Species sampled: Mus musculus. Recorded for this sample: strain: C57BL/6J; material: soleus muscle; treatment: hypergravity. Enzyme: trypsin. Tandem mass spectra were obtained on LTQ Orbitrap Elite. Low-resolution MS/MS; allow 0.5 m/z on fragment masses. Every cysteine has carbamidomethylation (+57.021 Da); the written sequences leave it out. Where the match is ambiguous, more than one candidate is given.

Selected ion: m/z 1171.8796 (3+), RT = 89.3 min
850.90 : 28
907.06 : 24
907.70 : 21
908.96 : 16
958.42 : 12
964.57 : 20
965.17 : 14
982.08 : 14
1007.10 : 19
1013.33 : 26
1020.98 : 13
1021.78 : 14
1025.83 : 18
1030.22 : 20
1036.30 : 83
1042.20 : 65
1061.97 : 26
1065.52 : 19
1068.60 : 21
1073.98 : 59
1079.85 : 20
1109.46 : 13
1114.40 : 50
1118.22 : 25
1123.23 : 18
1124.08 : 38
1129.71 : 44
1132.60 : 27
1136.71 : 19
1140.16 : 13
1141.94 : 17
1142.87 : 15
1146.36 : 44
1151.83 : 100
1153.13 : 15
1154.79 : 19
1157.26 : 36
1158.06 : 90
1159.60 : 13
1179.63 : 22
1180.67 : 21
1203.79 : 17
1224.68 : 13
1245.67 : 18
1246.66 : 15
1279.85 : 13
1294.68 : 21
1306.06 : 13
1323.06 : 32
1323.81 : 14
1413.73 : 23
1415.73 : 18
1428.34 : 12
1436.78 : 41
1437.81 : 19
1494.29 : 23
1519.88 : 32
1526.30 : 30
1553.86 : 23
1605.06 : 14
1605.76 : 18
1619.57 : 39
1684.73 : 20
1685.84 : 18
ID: unassigned
Measured neutral mass: 3512.617 Da